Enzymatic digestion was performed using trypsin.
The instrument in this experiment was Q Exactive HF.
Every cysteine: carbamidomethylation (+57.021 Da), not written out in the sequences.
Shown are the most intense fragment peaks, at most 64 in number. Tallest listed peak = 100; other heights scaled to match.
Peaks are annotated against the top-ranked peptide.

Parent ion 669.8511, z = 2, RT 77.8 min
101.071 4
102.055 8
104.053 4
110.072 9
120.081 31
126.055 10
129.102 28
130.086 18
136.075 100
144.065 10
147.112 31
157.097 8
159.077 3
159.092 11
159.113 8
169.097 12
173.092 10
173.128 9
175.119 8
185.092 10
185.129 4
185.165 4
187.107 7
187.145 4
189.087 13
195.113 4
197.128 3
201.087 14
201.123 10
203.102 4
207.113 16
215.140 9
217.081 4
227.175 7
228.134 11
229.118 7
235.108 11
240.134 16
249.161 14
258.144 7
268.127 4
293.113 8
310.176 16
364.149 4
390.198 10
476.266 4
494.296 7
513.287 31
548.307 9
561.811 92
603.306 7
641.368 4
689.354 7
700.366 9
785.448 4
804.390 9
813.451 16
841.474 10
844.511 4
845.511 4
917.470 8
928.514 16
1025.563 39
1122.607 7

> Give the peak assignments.
147.112 (y1), 310.176 (y2), 494.296 (y4), 641.368 (y5), 841.474 (y7), 928.514 (y8), 1025.563 (y9), 513.287 (y9^2+), 1122.607 (y10), 561.811 (y10^2+), 217.081 (b2), 129.102 (y1-H2O), 130.086 (y1-NH3), 189.087 (a2), 157.097 (PS-CO internal), 173.128 (SI-CO internal), 185.092 (PS internal), 185.129 (AL internal), 195.113 (PP internal), 201.123 (SI internal), 120.081 (imm F), 136.075 (imm Y)

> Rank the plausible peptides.
1. DTPPSSIFALYK (very strong)

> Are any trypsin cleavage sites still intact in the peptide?
There are none.

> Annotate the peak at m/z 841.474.
The peak at m/z 841.474 is the ion y7, which here means the last 7 residues (SIFALYK), charge 1+.

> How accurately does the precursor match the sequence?
Compared with the calculated m/z (669.8506), the error amounts to +0.7 ppm.

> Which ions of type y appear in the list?
y1, y2, y4, y5, y7, y8, y9 and y10.